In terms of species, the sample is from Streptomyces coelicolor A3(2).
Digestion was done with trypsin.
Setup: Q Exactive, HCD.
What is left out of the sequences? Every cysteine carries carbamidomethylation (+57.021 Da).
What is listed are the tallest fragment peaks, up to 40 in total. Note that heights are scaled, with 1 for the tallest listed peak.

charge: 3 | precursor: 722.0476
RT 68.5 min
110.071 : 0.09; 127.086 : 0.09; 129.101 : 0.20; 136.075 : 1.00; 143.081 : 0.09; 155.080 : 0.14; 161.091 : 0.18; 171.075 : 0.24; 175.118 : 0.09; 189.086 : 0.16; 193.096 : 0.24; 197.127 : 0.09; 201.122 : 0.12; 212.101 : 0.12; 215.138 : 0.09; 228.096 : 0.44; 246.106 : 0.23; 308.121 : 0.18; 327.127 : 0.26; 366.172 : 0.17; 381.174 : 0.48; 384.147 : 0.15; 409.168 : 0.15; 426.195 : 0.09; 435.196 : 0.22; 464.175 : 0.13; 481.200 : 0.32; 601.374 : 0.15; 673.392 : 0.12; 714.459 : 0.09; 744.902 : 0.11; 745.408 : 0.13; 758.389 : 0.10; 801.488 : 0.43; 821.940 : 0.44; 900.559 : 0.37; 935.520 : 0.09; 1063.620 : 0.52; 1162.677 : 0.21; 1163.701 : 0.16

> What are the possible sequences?
TSGYLPGPNDVYVSLAQVRK
Match confidence: 99%

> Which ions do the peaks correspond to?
{"internal PG-CO": 127.086, "y1-H2O": 129.101, "Imm-Y": 136.075, "internal PG": 155.080, "a2": 161.091, "b2-H2O": 171.075, "b2": 189.086, "internal SL": 201.122, "internal PN": 212.101, "b3-H2O": 228.096, "b3": 246.106, "internal SGY": 308.121, "internal PND": 327.127, "internal PGPN": 366.172, "a4": 381.174, "internal GPND": 384.147, "b4": 409.168, "internal PNDV": 426.195, "internal PGPND": 481.200, "y5": 601.374, "y6": 714.459, "y13++": 744.902, "y13++ 13C": 745.408, "y7": 801.488, "y15++": 821.940, "y8": 900.559, "y9": 1063.620, "y10": 1162.677}

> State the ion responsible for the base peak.
m/z 136.075, ion Imm-Y, the immonium ion of tyrosine.